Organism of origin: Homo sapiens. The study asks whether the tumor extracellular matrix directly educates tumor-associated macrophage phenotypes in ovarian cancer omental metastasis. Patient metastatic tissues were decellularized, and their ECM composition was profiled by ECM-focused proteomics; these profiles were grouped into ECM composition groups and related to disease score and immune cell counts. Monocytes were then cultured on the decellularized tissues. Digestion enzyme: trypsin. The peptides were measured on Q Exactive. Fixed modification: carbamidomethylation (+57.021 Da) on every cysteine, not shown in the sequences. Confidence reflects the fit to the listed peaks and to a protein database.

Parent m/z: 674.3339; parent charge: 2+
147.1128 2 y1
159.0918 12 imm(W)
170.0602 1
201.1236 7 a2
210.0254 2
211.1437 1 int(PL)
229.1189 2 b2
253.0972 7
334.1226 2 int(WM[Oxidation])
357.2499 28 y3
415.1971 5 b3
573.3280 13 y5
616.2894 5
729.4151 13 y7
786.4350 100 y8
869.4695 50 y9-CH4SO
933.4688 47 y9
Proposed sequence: DIWM[Oxidation]GGVSEPLK
Estimated probability: 99%
Formula: C60H94N14O19S; Error: -0.6 ppm; Cleavages seen: 7 of 11; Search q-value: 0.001; Protein match: Myeloperoxidase (MPO, P05164); Protein positions: 641-652; Protein's organism: Homo sapiens; Specificity: one end was not made by the enzyme